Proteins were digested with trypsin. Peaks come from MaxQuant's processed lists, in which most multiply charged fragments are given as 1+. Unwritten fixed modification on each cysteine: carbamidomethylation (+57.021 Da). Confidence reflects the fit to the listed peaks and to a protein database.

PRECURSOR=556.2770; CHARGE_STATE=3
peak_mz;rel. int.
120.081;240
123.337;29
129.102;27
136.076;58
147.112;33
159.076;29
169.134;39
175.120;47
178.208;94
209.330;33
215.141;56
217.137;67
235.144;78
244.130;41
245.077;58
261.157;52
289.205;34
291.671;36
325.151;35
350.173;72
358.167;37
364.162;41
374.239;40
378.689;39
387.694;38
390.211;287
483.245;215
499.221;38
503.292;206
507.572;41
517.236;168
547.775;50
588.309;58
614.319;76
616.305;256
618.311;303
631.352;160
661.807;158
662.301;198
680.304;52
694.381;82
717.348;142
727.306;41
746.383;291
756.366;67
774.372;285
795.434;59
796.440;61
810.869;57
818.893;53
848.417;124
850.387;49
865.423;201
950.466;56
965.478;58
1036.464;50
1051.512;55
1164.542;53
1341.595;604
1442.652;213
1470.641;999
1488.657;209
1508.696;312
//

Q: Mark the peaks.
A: 175.120 is y1 +R, 390.211 is y3 +TN, 503.292 is y4 +L, 631.352 is y5 +Q, 746.383 is y6 +D, 950.466 is y8 +GF, 1051.512 is y9 +T, 517.236 is b5, 616.305 is b6 +V, 717.348 is b7 +T, 774.372 is b8 +G, 387.694 is b8++, 1036.464 is b10 +FD, 1164.542 is b11 +Q, 614.319 is y5-NH3, 499.221 is b5-H2O, 350.173 is b7-H2O++, 756.366 is b8-H2O, 378.689 is b8-H2O++, 588.309 is a6, 120.081 is Imm-F

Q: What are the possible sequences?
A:
  RSDGTVTGFDQLTNR (99%)